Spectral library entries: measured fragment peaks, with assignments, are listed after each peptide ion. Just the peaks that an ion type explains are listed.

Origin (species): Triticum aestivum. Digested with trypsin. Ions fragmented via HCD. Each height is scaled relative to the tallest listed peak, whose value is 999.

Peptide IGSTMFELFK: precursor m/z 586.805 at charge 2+
120.081	689	immonium F
129.102	594	y1-H2O
130.086	283	y1-NH3
143.118	405	a2
145.061	84	int GS
147.113	614	y1
161.093	111	int ST-CO
171.077	118	int ST-H2O
171.113	945	b2
189.087	103	int ST
205.102	85	int TM-CO
233.097	89	int TM
240.135	85	b3-H2O
243.136	104	int EL
251.122	105	int MF-CO
258.146	118	b3
261.158	87	int LF
276.172	99	y2-H2O
277.119	271	int FE
279.117	120	int MF
294.182	521	y2
390.204	248	int FEL
407.266	456	y3
408.159	258	int MFE
509.208	91	int TMFE
536.309	318	y4
683.377	656	y5
748.337	131	b7-H2O
766.350	95	b7
814.418	461	y6
915.469	234	y7
1002.504	330	y8
1041.511	204	y9-H2O
1059.519	999	y9
Probability correct: 0.99

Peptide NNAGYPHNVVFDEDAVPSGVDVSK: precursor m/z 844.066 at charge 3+
110.071	51	immonium H
120.081	131	immonium F
129.103	70	y1-H2O
136.076	73	immonium Y
147.113	48	y1
185.093	28	int PS
201.098	29	a2
212.067	79	b2-NH3
229.094	221	b2
234.145	69	y2
235.118	39	int PH
242.115	27	int PSG
245.077	71	int DE
263.103	71	int FD
283.105	40	b3-NH3
300.131	98	b3
313.187	55	int NVV
333.214	51	y3
340.125	30	b4-NH3
341.181	46	int VPSG
349.164	37	int PHN
357.151	47	b4
359.159	28	int SGVD
360.105	78	int DED
392.143	27	int FDE
394.712	187	y8²⁺
431.142	28	int DEDA
448.238	139	y4
456.210	185	int PSGVD
507.170	84	int FDED
547.302	88	int PHNVV
555.279	91	int PSGVDV
604.332	84	y6
691.364	131	y7
770.411	59	y8-H2O
788.417	999	y8
868.365	36	b8
887.487	80	y9
950.418	42	b9-NH3
958.528	47	y10
967.439	95	b9
1049.481	66	b10-NH3
1066.507	144	b10
1073.552	38	y11
1213.574	38	b11
1643.712	33	b15
Probability correct: 0.99

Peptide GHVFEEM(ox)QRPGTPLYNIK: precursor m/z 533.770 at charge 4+
110.072	75	immonium H
120.081	140	immonium F
129.103	181	y1-H2O
130.086	104	y1-NH3
136.076	206	immonium Y
147.113	180	y1
155.082	51	int PG
167.093	176	a2
183.150	164	int PL-CO
195.088	999	b2
200.141	71	int NI-CO
211.145	72	int PL
228.136	55	int NI
260.199	100	y2
278.115	242	int YN
294.157	421	b3
374.228	333	y6²⁺
391.199	101	int LYN
441.228	118	b4
488.251	83	int PLYN
537.304	458	y4
565.754	55	b9²⁺
570.269	74	b5
634.292	77	b11-NH3²⁺
642.798	52	b11²⁺
650.387	246	y5
684.316	89	b12-H2O²⁺
693.321	67	b12²⁺
699.316	70	b6
747.438	132	y6
846.435	47	y14²⁺
984.472	47	b17-H2O²⁺
Probability correct: 0.99

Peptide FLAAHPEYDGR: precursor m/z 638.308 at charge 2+
110.072	483	immonium H
112.087	20	immonium R-NH3
120.081	251	immonium F
136.076	58	immonium Y
158.093	28	y1-NH3
175.119	122	y1
181.110	52	int AH-CO
185.129	17	int LA
199.109	17	int PE-CO
209.105	73	int AH
215.115	17	y2-NH3
227.102	31	int PE
232.141	436	y2
233.166	253	a2
235.120	30	int HP
261.160	214	b2
280.140	78	int AAH
332.198	174	b3
368.669	41	y6²⁺
393.227	23	int LAAH
403.239	23	b4
428.193	44	y7-H2O²⁺
437.197	105	y7²⁺
472.718	26	y8²⁺
493.207	18	y4-NH3
505.194	45	int PEYD
508.235	58	y9²⁺
510.230	65	y4
512.300	157	a5
540.296	83	b5
564.775	35	y10²⁺
718.320	18	y6-H2O
719.296	41	y6-NH3
736.327	999	y6
855.378	21	y7-H2O
873.387	201	y7
944.426	104	y8
1015.460	194	y9
1044.490	28	b9
Probability correct: 0.99

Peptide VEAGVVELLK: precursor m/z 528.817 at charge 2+
129.102	319	y1-H2O
130.086	117	y1-NH3
147.113	214	y1
201.124	999	a2
228.135	104	int AGV
229.119	721	b2
260.197	139	y2
300.157	51	b3
327.206	51	int AGVV
339.167	60	b4-H2O
342.203	110	int VEL
357.175	89	b4
373.282	151	y3
385.210	77	int GVVE
438.236	58	b5-H2O
502.326	151	y4
601.394	220	y5
757.482	197	y7
828.520	481	y8
957.562	138	y9
Probability correct: 0.99

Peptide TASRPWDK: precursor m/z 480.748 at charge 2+
112.088	31	immonium R-NH3
129.103	999	y1-H2O
130.087	187	y1-NH3
145.097	363	a2
147.113	230	y1
173.093	146	b2
244.132	27	y2-H2O
262.142	62	y2
399.167	52	int PWD
416.228	80	b4
430.226	91	y7²⁺
448.226	46	y3
527.272	41	int SRPW
545.278	75	y4
770.391	52	y6-H2O
771.369	41	y6-NH3
788.403	239	y6
814.384	169	b7
859.438	142	y7
Probability correct: 0.99